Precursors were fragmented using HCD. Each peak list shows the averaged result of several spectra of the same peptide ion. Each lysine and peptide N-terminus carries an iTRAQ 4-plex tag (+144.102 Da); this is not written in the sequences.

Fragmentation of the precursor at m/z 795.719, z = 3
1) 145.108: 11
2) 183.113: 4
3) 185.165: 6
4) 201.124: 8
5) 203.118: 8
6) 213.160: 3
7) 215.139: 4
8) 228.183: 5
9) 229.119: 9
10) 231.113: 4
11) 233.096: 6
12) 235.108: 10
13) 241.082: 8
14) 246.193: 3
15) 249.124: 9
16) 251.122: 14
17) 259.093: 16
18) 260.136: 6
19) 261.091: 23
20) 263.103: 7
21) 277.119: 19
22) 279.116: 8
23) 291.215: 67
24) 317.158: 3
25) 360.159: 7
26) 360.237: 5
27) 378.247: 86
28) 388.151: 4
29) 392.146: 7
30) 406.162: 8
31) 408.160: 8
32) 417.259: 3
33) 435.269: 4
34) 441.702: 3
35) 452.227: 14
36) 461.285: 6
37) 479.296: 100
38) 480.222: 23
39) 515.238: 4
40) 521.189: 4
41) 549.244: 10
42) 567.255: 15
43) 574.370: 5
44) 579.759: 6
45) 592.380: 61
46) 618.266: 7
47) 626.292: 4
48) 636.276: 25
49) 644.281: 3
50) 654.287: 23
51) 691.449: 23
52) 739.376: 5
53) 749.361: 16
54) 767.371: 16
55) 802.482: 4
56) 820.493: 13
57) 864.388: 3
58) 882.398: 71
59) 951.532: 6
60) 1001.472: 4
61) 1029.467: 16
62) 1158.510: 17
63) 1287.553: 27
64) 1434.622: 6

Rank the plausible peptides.
DGYSSIDFEEFMEVITSK
Reliability: high

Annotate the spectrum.
291.22 [y1 +K], 378.25 [y2 +S], 479.30 [y3 +T], 592.38 [y4 +I], 691.45 [y5 +V], 820.49 [y6 +E], 951.53 [y7 +M], 260.14 [b1 +D], 317.16 [b2 +G], 480.22 [b3 +Y], 567.26 [b4 +S], 654.29 [b5 +S], 767.37 [b6 +I], 882.40 [b7 +D], 1029.47 [b8 +F], 1158.51 [b9 +E], 1287.55 [b10 +E], 1434.62 [b11 +F], 360.24 [y2-H2O], 461.29 [y3-H2O], 574.37 [y4-H2O], 802.48 [y6-H2O], 549.24 [b4-H2O], 636.28 [b5-H2O], 749.36 [b6-H2O], 864.39 [b7-H2O], 452.23 [a3], 626.29 [a5], 739.38 [a6], 1001.47 [a8], 183.11 [internal SI-H2O], 185.17 [internal VI-CO], 201.12 [internal SI], 213.16 [internal VI], 215.14 [internal IT], 229.12 [internal ID], 233.10 [internal ME-CO], 235.11 [internal DF-CO], 241.08 [internal EE-H2O], 249.12 [internal FE-CO], 251.12 [internal FM-CO], 259.09 [internal EE], 261.09 [internal ME], 263.10 [internal DF], 277.12 [internal FE], 279.12 [internal FM], 360.16 [internal MEV], 388.15 [internal FEE-H2O], 392.15 [internal DFE], 406.16 [internal FEE], 408.16 [internal EFM], 521.19 [internal DFEE], 145.11 [cleaved tag]

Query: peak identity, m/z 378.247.
That's y2 at m/z 378.247, in other words the last 2 residues (SK), charge 1+.

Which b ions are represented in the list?
b1, b2, b3, b4, b5, b6, b7, b8, b9, b10 and b11.

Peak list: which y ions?
y1, y2, y3, y4, y5, y6 and y7.